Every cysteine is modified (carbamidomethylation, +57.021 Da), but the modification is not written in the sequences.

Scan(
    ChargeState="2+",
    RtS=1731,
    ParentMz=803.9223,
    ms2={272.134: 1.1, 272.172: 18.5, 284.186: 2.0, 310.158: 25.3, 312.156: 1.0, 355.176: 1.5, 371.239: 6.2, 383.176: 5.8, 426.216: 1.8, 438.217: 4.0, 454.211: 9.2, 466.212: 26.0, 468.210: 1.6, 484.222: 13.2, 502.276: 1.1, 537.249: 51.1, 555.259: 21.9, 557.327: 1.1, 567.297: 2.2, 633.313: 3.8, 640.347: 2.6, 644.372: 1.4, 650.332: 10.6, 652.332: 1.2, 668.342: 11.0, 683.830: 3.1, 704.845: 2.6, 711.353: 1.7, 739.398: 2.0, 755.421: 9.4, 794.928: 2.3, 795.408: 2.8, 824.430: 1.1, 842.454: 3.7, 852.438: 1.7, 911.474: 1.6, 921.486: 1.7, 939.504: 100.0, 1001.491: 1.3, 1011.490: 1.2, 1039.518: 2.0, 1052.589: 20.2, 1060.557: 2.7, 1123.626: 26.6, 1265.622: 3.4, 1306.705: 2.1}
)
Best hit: EK(bio)ALPSPTWVPR
P(correct): 0.90
Runners-up: -
Error: -2.3 ppm
Explained intensity: 80%
Bond coverage: 8 of 11
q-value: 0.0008
Order not fixed by the main ion series: P7-W9, P11-R12
Labelled peaks: 272.172 y2, 371.239 y3, 426.216 int. K(bio)A, 466.212 b2-H2O, 484.222 b2, 537.249 b3-H2O, 555.259 b3, 640.347 a4, 650.332 b4-H2O, 668.342 b4, 739.398 y11++, 755.421 y6, 794.928 p-H2O++, 795.408 p-NH3++, 824.430 a6, 842.454 y7, 852.438 b6, 921.486 y8-H2O, 939.504 y8, 1052.589 y9, 1123.626 y10

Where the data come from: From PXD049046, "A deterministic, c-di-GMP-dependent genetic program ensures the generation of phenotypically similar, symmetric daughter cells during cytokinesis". The sample is from Myxococcus xanthus. Cells with biotin 100 µM and cephalexin 35 µg/ml for 4 h; RIPA lysis, streptavidin bead enrichment, on-bead trypsin digest, C18 desalting; nanoLC C18 40 min gradient, Orbitrap Exploris 480, data-dependent acquisition. Sample conditions: material: cells; treatment: biotin 100 µM and cephalexin 35 µg/ml; time: 4 h; medium: 1% CTT liquid medium; extract: streptavidin enrichment of biotinylated proteins, on-bead tryptic digest. Protease for the digest: trypsin. Acquisition: HCD on Orbitrap Exploris 480.